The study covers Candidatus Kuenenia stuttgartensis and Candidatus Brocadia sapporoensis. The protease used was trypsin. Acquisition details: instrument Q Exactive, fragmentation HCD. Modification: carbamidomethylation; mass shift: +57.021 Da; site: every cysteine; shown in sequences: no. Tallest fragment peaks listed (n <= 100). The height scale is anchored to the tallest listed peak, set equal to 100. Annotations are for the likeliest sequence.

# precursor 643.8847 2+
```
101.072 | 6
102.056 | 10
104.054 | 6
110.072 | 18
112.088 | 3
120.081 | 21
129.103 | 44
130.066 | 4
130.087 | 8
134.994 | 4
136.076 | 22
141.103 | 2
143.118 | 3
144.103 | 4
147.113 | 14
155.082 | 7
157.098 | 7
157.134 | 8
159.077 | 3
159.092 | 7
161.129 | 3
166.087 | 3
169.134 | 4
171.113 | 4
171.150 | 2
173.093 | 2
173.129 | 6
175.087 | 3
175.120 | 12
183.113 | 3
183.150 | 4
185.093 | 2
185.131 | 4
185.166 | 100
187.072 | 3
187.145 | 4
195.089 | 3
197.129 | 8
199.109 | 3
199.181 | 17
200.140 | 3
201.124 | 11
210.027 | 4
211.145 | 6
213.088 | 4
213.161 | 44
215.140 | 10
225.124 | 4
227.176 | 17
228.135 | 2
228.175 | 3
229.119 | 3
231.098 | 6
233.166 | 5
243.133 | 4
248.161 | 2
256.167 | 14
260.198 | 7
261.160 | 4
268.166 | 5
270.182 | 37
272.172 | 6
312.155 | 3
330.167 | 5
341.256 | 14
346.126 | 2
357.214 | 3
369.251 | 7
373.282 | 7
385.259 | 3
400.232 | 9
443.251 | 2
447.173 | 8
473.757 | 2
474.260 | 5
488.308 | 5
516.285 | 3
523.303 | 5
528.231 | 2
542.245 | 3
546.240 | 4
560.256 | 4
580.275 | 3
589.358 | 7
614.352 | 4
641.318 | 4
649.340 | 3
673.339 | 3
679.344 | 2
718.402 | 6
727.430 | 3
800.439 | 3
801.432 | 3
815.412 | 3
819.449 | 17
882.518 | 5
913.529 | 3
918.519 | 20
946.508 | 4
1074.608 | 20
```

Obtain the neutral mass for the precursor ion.
Take the m/z, subtract 1.00728, multiply what remains by 2, and you get 1285.755 Da.

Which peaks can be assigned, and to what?
* 102.056 = imm. E
* 129.103 = y1-H2O
* 130.087 = y1-NH3
* 147.113 = y1
* 185.166 = a2
* 213.161 = b2
* 256.167 = internal VGV
* 260.198 = y2
* 270.182 = b3
* 312.155 = internal VTE-H2O
* 330.167 = internal VTE
* 341.256 = a4
* 346.126 = internal ETD
* 357.214 = internal GVVT
* 369.251 = b4
* 373.282 = y3
* 443.251 = internal TDLL
* 447.173 = internal TETD
* 488.308 = y4
* 589.358 = y5
* 718.402 = y6
* 801.432 = y7-H2O
* 819.449 = y7
* 918.519 = y8
* 1074.608 = y10

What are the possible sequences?
#1 LVGVVTETDLLK | 99%

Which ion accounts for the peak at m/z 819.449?
m/z 819.449 is identified as y7, representing the last 7 residues (TETDLLK), charge 1+.

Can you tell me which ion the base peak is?
Assignment for m/z 185.166: a2, i.e. the first 2 residues (LV), charge 1+, minus CO.

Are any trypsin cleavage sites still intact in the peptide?
No site was missed.

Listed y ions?
y1, y2, y3, y4, y5, y6, y7, y8 and y10.